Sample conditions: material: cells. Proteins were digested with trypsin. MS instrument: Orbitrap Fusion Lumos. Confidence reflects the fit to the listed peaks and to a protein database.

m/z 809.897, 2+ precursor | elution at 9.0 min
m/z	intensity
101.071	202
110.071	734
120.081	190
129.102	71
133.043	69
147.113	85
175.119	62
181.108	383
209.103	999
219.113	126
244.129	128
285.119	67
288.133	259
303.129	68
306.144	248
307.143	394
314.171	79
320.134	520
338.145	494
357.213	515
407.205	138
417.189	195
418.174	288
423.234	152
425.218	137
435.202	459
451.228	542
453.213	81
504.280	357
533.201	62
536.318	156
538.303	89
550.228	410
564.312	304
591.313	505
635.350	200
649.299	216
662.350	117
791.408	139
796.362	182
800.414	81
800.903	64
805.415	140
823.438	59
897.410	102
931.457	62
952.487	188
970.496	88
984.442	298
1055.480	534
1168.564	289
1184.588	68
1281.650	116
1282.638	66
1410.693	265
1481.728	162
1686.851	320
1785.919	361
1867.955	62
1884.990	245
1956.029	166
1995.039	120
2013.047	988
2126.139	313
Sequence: HAELIASTFVDQC[Carbamidomethyl]K - 0.99
Molecular formula: C70H111N19O23S | Monoisotopic mass: 1617.7821 Da | Explained intensity: 62% | Cleavages seen: 13 of 13 | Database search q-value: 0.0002 | Observed mass: 1617.779 Da
Fragment ions:
147.113 → y1
307.143 → y2
435.202 → y3
550.228 → y4
649.299 → y5
796.362 → y6
897.410 → y7
984.442 → y8
1055.480 → y9
1168.564 → y10
1281.650 → y11
1410.693 → y12
1481.728 → y13
209.103 → b2
338.145 → b3
451.228 → b4
564.312 → b5
635.350 → b6
970.496 → b9
1184.588 → b11
129.102 → y1-H2O
417.189 → y3-H2O
418.174 → y3-NH3
533.201 → y4-NH3
320.134 → b3-H2O
805.415 → b8-H2O
952.487 → b9-H2O
181.108 → a2
423.234 → a4
536.318 → a5
314.171 → internal AEL
101.071 → immonium Q
110.071 → immonium H
120.081 → immonium F
133.043 → immonium C(cam)